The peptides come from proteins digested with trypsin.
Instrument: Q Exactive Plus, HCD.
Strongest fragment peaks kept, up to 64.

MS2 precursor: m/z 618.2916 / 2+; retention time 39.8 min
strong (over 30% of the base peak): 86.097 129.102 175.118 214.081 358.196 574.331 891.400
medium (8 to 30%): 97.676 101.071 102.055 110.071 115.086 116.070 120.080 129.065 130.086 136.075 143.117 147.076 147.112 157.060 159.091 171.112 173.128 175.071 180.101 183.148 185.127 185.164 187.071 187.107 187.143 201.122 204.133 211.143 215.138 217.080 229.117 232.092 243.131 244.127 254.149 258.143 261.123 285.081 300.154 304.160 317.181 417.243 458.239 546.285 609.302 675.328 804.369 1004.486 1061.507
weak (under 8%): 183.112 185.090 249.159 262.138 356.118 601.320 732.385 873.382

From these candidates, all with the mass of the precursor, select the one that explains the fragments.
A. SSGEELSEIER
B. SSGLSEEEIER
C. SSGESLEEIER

(B)

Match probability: 99%
Ions assigned:
imm(L/I) 86.097
y7 891.400
y1 175.118
b3-H2O 214.081
y5 675.328
b3 232.092
y6 804.369
a2 147.076
imm(E) 102.055
y9 1061.507
y4 546.285
b2-H2O 157.060
b2 175.071
y2 304.160
internal SGL 258.143
y8 1004.486
y3 417.243